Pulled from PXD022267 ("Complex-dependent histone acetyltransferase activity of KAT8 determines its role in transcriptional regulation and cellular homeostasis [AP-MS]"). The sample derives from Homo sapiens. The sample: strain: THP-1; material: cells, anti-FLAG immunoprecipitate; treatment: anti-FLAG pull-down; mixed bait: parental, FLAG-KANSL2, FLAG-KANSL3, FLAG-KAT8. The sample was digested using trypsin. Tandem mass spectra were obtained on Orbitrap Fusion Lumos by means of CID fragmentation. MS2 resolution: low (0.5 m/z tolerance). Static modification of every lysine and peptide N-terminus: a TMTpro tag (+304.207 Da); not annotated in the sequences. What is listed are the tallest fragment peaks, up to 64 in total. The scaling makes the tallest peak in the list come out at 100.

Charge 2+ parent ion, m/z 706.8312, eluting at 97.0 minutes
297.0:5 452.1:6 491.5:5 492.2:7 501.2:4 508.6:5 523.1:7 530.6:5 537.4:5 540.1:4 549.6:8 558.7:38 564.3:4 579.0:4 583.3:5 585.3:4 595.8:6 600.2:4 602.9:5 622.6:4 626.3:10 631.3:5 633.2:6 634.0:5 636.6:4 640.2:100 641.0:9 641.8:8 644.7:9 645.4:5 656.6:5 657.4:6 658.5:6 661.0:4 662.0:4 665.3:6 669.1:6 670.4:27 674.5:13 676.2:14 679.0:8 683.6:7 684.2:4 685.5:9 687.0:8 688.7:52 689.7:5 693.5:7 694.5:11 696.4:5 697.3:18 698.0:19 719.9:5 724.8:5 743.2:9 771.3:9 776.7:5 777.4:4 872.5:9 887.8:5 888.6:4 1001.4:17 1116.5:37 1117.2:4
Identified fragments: 1116.5 b7 | 670.4 b3 | 698.0 parent-H2O^2 | 1001.4 b6 | 872.5 b5 | 771.3 b4 | 743.2 y6 | 452.1 b1 | 297.0 y2
Proposed sequence: FAFTTEDYD
Estimated confidence: very strong, 99%
Modifications: only the fixed ones | Elemental formula: C59[13C]7H90N10[15N]2O22 | Monoisotopic mass: 1411.6468 Da | Intensity explained: 21% | Backbone bonds with an ion: 6 of 8 | Protein match: Transmembrane emp24 domain-containing protein 10 (TMED10, P49755) | Protein positions: 95-103 | Species: Homo sapiens | Observed mass: 1411.648 Da